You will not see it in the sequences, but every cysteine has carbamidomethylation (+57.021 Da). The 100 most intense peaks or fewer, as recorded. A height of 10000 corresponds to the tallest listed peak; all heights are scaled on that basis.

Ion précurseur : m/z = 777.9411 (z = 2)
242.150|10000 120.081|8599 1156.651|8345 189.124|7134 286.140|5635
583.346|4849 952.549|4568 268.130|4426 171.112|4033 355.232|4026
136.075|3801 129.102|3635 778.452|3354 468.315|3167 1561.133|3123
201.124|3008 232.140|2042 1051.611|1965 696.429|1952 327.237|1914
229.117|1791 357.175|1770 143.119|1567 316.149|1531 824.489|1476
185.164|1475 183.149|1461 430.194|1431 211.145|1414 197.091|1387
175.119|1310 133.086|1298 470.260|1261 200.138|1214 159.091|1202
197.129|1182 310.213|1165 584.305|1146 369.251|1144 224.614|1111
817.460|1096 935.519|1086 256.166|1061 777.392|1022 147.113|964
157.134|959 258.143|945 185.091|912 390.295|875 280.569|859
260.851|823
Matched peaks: 189.124 (y2 +VA), 171.112 (b2 +VA), 242.150 (b3 +A), 355.232 (b4 +L), 468.315 (b5 +L), 583.346 (b6 +D), 696.429 (b7 +L), 824.489 (b8 +Q), 952.549 (b9 +Q), 1051.611 (b10 +V), 935.519 (b9-NH3), 143.119 (a2), 327.237 (a4), 256.166 (int AAL), 316.149 (int SDI), 357.175 (int DLQ), 369.251 (int AALL), 430.194 (int QVSD), 470.260 (int LDLQ)
Potential peptides:
* VAALLDLQQVSDIVA, 99%
Mods: none
Calculated monoisotopic mass: 1553.8665 Da
Explained intensity: 44%
Backbone bonds with an ion: 10 of 14
Stretches of unproven order: V1-A2, S11-I13, V14-A15

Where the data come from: Biological source: Verticillium dahliae JR2. Mycelium grown 5 days in potato dextrose medium; protein extraction, GFP-Trap agarose pull-down, chloroform-methanol extraction, trypsin digest with RapiGest, StageTip cleanup; nanoLC-MS/MS on Q Exactive HF (HCD), MaxQuant/Perseus label-free analysis. Sample details: strain: JR2; material: mycelium; medium: potato dextrose medium; time: 5 days growth; extract: GFP-Trap pull-down eluate. Proteins were cut into peptides with trypsin. Spectrometer: Q Exactive HF. Charge deconvolution was applied to those fragments whose charge was readable.